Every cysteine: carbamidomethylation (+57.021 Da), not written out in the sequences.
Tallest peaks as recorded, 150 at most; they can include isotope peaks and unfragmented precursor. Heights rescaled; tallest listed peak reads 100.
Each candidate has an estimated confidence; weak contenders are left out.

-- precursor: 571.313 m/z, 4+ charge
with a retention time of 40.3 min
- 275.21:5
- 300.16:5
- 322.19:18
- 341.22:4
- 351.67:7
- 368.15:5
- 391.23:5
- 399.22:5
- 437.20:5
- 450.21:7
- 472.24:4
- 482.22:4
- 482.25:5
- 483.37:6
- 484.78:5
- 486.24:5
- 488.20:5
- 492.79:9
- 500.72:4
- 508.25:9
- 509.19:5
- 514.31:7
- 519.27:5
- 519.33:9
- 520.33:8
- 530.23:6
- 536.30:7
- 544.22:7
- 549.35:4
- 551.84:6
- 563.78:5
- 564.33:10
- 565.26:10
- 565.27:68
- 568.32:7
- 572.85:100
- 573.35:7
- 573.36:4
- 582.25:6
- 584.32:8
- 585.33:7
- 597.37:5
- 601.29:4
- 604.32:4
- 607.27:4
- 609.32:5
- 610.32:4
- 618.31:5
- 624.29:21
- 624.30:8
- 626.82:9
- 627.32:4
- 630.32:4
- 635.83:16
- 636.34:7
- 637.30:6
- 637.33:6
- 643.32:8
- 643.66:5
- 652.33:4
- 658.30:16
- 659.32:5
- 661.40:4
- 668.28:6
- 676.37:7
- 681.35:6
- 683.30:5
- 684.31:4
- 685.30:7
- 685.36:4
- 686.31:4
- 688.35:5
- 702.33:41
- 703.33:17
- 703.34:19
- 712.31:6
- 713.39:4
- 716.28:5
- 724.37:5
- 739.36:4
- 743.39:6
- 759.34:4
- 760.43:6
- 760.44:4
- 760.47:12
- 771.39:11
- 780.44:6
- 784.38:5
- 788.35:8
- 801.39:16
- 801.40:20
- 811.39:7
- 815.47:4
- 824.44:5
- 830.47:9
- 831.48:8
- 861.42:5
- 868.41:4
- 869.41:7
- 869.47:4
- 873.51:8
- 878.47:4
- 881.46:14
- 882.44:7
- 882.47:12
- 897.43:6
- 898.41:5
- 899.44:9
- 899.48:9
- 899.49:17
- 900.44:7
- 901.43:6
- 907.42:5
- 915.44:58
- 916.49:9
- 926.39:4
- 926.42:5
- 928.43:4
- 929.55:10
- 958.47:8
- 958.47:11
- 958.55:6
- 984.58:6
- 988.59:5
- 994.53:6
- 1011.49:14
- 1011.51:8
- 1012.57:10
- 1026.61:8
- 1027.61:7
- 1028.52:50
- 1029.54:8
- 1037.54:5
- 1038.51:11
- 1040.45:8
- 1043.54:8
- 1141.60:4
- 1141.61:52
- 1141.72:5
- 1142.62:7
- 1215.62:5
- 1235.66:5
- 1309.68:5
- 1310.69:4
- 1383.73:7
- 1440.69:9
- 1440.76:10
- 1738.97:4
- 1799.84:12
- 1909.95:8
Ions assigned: 322.19 = y2 +FR, 508.25 = y4 +EG, 565.27 = y5 +G, 702.33 = y6 +H, 351.67 = y6²⁺, 801.40 = y7 +V, 915.44 = y8 +N, 1028.52 = y9 +I, 635.83 = y11²⁺ +EI, 1383.73 = y12 +L, 1440.76 = y13 +G, 1799.84 = y16 +DDE, 643.32 = y17³⁺ +K, 483.37 = b4, 899.49 = b8, 1012.57 = b9 +L, 1141.61 = b10 +E, 685.30 = y6-NH3, 784.38 = y7-NH3, 897.43 = y8-H2O, 898.41 = y8-NH3, 1011.51 = y9-NH3, 626.82 = y11-H2O²⁺, 1909.95 = y17-H2O, 824.44 = b7-H2O, 881.46 = b8-H2O, 882.44 = b8-NH3, 300.16 = internal-EGL, 472.24 = internal-LKDD, 488.20 = internal-KDDE, 627.32 = y11-H2O²⁺+i, 636.34 = y11²⁺+i, 643.66 = y17³⁺+i, 686.31 = y6-NH3+i, 703.33 = y6+i, 703.34 = y6+i, 882.47 = b8-H2O+i, 1142.62 = b10+i
Peptide candidates: {"KLLKDDEGLEIINVHGEGFR": "99%"}
PTMs: none
Chemical formula: C101H164N28O32
Explained intensity: 41%
Backbone bonds with an ion: 13 of 19
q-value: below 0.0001
Species: Chryseobacterium nematophagum
Measured neutral mass: 2281.223 Da
Stretches of unproven order: K1-L3, D5-E7, E17-G18, F19-R20

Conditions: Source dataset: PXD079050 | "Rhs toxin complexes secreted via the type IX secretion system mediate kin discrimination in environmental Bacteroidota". Species sampled: Chryseobacterium nematophagum. Conditions of this sample: material: culture supernatant (secreted proteins); time: overnight culture; extract: TCA precipitation. Enzyme used for proteolysis: trypsin. Note that the instrument was timsTOF HT.